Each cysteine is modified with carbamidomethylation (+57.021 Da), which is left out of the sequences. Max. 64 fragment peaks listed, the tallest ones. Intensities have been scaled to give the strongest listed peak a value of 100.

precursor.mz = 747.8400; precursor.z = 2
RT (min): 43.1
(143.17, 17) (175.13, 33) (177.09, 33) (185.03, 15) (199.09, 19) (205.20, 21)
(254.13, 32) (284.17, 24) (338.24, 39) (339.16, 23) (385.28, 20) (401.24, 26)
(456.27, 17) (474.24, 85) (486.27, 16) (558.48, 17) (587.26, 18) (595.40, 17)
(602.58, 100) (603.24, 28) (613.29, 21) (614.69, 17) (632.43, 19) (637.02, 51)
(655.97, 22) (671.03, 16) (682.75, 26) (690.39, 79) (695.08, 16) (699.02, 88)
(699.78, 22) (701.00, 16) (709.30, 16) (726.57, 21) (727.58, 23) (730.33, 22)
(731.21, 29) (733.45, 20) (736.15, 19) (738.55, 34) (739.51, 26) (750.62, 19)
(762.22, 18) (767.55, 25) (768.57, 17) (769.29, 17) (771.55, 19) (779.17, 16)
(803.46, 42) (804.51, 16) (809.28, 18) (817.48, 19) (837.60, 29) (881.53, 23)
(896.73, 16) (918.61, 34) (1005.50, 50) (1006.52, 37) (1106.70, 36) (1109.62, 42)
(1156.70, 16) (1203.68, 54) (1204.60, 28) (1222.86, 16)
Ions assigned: 175.13 (y(1) +R) | 474.24 (y(4) +PSD) | 603.24 (y(5) +E) | 690.39 (y(6) +S) | 803.46 (y(7) +L) | 918.61 (y(8) +D) | 1005.50 (y(9) +S) | 1106.70 (y(10) +T) | 1203.68 (y(11) +P) | 602.58 (y(11)²⁺) | 205.20 (b(2) +GF) | 456.27 (y(4)-H2O) | 177.09 (a(2)) | 738.55 (precursor-H2O²⁺) | 804.51 (y(7) M+1) | 1006.52 (y(9) M+1) | 1204.60 (y(11) M+1)
Proposed sequence: GFSPTSDLSEPSDR (99%)
Monoisotopic mass: 1493.6634 Da
Precursor error: +1.4 ppm
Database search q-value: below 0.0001
Taxon: Toxoplasma gondii
Observed mass: 1493.665 Da
Order not fixed by the main ion series: G1-F2, P11-D13

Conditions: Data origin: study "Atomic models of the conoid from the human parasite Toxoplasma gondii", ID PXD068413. The sample was obtained from Toxoplasma gondii. Digestion enzyme: trypsin. Source instrument: Orbitrap Eclipse. Low-resolution MS/MS; allow 0.5 m/z on fragment masses.